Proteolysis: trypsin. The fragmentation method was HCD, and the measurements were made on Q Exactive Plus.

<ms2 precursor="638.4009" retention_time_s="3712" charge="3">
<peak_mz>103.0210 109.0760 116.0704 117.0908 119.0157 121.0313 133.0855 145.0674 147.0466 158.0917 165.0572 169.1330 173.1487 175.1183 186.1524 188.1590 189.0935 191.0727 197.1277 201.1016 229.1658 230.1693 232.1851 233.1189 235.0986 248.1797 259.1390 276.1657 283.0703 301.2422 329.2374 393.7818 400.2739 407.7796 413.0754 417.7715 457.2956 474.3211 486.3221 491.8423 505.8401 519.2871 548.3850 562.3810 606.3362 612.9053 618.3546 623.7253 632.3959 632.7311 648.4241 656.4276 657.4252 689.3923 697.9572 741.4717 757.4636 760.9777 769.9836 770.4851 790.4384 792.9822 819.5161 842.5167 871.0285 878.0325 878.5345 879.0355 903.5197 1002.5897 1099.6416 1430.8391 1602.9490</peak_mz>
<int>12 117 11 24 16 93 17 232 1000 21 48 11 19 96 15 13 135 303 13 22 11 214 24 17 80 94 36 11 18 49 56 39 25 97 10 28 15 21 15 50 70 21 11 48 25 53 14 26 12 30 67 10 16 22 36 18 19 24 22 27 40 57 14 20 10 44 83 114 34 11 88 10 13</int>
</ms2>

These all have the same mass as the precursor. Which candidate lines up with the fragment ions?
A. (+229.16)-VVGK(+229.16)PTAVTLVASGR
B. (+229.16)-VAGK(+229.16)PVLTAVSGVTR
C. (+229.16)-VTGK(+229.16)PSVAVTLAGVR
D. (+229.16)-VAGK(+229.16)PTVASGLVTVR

(+229.16)-VAGK(+229.16)PVLTAVSGVTR, listed as B. Match counts for b and y ions: 4 for A, 23 for B, 3 for C and 10 for D.

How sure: 0.99
Fragment matches:
- y1-NH3, 158.09
- y1, 175.12
- cleaved tag, 230.17
- y2-NH3, 259.14
- y2, 276.17
- a1, 301.24
- b1, 329.24
- b2, 400.27
- b4^2, 407.78
- b3, 457.30
- AGK(+229.16) internal, 486.32
- b6^2, 505.84
- y5, 519.29
- b7^2, 562.38
- b8^2, 612.91
- y6, 618.35
- prec-H2O^3, 632.40
- prec-NH3^3, 632.73
- b9^2, 648.42
- y7, 689.39
- b10^2, 697.96
- b11^2, 741.47
- y13^2, 757.46
- b12-H2O^2, 760.98
- b12^2, 769.98
- b12^2+i, 770.49
- y8, 790.44
- y14^2, 792.98
- b13^2, 819.52
- y9, 903.52
- y10, 1002.59
- y11, 1099.64